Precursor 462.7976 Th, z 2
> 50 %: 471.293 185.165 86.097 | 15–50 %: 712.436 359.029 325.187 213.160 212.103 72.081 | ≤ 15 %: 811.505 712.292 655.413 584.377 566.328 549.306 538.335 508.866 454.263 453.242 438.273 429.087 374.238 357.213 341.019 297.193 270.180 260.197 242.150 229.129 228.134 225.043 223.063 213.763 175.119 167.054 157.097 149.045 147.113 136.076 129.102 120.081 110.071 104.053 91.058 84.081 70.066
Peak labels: y1 = 147.11, y2 = 260.20, y3 = 374.24, y4 = 471.29, y5 = 584.38, y6 = 655.41, y7 = 712.44, y8 = 811.51, b2 = 213.16, b3 = 270.18, y1-H2O = 129.10, y3-NH3 = 357.21, y4-NH3 = 454.26, a2 = 185.17, int(VG) = 157.10, int(PN) = 212.10, int(NI) = 228.13, int(GAL) = 242.15, int(LPN) = 325.19, int(LPNI) = 438.27, P immonium = 70.07, V immonium = 72.08, K-NH3 immonium = 84.08, L/I immonium = 86.10
Candidate: LVGALPNIK (almost certain)
Elemental formula: C43H77N11O11
Theoretical neutral mass: 923.5804 Da
Source protein: Glutathione S-transferase (DPMN_004073, A0A9D4MPN1)
Protein positions: 191-199
Taxon: Dreissena polymorpha

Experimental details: Sample origin: Dreissena polymorpha. Enzyme used for proteolysis: trypsin. Note that the instrument was Q Exactive HF.